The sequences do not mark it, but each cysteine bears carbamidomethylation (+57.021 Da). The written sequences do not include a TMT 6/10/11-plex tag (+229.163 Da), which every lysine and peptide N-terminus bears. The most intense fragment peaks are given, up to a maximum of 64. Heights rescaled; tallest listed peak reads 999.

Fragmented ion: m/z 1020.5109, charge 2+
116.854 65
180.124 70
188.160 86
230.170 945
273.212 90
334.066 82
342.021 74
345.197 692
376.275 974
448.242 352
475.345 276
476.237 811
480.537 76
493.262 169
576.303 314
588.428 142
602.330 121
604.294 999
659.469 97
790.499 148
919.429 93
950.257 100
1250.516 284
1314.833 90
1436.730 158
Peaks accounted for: {"y1 +K": 376.275, "y2 +V": 475.345, "y3 +L": 588.428, "y4 +A": 659.469, "y5 +M": 790.499, "y11": 1436.730, "b1 +D": 345.197, "b2 +M": 476.237, "b3 +Q": 604.294, "b6 +PSM": 919.429, "b9 +ESD": 1250.516, "a2": 448.242, "a3": 576.303, "whole tag": 230.170}
Peptide: DMQPSMESDMALVK, confident, 99%
Error: -3.5 ppm
Matched intensity: 86%
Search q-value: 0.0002
Order not fixed by the main ion series: P4-M6, E7-D9

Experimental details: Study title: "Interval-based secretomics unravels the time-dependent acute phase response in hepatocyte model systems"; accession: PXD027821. Sample source (organism): Homo sapiens. Conditions of this sample: material: secretome (cell culture supernatant). Cleaved with trypsin. Instrument of acquisition: Q Exactive.